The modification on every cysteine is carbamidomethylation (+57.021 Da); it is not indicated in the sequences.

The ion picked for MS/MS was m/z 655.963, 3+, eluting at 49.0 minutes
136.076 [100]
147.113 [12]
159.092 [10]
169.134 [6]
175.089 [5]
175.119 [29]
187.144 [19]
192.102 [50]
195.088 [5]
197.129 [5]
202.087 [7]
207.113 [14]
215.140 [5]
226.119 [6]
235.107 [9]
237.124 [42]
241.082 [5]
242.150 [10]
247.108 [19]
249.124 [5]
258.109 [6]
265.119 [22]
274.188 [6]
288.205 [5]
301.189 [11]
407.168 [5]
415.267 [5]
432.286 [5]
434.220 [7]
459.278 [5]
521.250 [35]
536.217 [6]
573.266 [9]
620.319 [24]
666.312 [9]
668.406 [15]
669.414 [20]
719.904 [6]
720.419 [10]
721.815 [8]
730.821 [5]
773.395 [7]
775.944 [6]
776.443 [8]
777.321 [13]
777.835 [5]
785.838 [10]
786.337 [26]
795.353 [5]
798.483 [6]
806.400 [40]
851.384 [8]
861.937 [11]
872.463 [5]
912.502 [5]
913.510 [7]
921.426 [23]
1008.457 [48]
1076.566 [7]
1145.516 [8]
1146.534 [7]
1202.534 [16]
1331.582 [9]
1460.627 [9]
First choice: YTIQEEGHSDWVSCVR
Posterior probability: 99%
Chemical formula: C84H124N24O29S
Explained intensity: 64%
Bond coverage: 13 of 15
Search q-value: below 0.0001
From protein: Small ribosomal subunit protein RACK1 (DPMN_025472, A0A9D4LPD0)
Organism: Dreissena polymorpha
Measured neutral mass: 1964.867 Da
Stretches of unproven order: Y1-T2, I3-Q4
Marked peaks:
  136.076 imm Y
  159.092 imm W
  175.119 y1
  187.144 int TI-CO
  195.088 int GH
  197.129 int TI-H2O
  215.140 int TI
  237.124 a2
  242.150 int IQ
  247.108 b2-H2O
  258.109 int QE
  265.119 b2
  274.188 y2
  434.220 y3
  521.250 y4
  573.266 y9++
  620.319 y5
  721.815 y12-H2O++
  730.821 y12++
  785.838 y13-H2O++
  786.337 y13-NH3++
  806.400 y6
  851.384 y14++
  921.426 y7
  1008.457 y8
  1145.516 y9
  1202.534 y10
  1331.582 y11
  1460.627 y12

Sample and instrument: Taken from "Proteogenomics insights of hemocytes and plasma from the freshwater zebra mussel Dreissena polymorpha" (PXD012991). This one is from Dreissena polymorpha. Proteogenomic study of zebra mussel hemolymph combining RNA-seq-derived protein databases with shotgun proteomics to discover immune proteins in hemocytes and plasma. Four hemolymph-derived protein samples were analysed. The digest was prepared with trypsin. Data were collected on Q Exactive.